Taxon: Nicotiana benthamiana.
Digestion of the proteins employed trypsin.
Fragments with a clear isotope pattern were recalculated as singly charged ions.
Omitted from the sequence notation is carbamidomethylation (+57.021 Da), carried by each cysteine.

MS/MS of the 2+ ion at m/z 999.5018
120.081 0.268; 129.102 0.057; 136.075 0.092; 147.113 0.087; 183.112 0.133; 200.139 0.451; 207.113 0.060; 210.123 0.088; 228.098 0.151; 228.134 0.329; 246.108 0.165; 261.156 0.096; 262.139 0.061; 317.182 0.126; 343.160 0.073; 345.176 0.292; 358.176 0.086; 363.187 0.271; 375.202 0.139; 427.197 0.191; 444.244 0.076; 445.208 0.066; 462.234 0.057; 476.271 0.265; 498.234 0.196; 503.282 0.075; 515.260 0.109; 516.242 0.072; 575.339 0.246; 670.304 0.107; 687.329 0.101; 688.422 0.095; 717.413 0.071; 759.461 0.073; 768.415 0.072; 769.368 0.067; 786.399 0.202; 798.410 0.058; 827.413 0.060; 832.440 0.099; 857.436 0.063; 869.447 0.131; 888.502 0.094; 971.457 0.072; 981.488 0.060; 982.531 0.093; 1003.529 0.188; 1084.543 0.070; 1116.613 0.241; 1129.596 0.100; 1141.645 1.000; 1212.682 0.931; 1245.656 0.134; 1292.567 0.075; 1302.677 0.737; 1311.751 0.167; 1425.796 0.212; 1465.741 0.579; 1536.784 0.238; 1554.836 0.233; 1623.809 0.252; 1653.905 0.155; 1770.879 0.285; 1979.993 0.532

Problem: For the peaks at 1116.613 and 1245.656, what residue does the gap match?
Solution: A residue mass of 129.043, that of glutamate (E), matches the observed gap of 129.043.

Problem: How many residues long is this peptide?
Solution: Residues: 18.

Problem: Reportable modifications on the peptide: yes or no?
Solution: Negative.

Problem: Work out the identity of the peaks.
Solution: y1 = 147.11, y2 = 262.14, y3 = 363.19, y4 = 476.27, y5 = 575.34, y6 = 688.42, y7 = 759.46, y8 = 888.50, y9 = 1003.53, y10 = 1116.61, y11 = 1245.66, y12 = 1302.68, y13 = 1465.74, y14 = 1536.78, y15 = 1623.81, y16 = 1770.88, b2 = 228.13, b3 = 375.20, b4 = 462.23, y1-H2O = 129.10, y3-H2O = 345.18, b2-H2O = 210.12, b3-NH3 = 358.18, b4-NH3 = 445.21, b5-H2O = 515.26, b5-NH3 = 516.24, b12-H2O = 1292.57, a2 = 200.14, imm(F) = 120.08, imm(Y) = 136.08

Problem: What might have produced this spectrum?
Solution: {"QVFSAYGELDEAIVITDK": "probable"}

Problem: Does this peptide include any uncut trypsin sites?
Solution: Missed cleavages: none.